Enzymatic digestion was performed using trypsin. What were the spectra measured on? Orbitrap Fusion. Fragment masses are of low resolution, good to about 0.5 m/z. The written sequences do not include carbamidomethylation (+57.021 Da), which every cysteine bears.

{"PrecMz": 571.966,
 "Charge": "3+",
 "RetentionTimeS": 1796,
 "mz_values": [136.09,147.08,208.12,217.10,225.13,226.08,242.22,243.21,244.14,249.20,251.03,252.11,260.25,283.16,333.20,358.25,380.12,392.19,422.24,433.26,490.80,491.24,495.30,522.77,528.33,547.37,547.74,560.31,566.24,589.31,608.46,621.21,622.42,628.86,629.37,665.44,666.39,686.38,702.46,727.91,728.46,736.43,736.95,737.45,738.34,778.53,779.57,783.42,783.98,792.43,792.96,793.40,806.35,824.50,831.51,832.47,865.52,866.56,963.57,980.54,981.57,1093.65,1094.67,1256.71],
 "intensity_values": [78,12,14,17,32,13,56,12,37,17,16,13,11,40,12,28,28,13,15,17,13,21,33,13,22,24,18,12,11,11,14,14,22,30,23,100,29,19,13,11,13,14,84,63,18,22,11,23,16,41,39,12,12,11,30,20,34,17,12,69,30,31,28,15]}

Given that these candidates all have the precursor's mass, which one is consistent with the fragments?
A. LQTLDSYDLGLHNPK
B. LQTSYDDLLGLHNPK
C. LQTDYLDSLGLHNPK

Answer: C

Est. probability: 0.99
Matched peaks:
  136.09 imm(Y)
  147.08 y1
  225.13 b2-NH3
  242.22 b2
  244.14 y2
  260.25 y7^3+
  333.20 y6^2+
  358.25 y3
  433.26 y8^2+
  490.80 y9^2+
  495.30 y4
  547.37 y10^2+
  566.24 p-H2O^3+
  608.46 y5
  621.21 b5
  628.86 y11^2+
  665.44 y6
  666.39 y6 isotope
  686.38 y12^2+
  736.95 y13^2+
  778.53 y7
  779.57 y7 isotope
  865.52 y8
  866.56 y8 isotope
  963.57 y9-NH3
  980.54 y9
  981.57 y9 isotope
  1093.65 y10
  1256.71 y11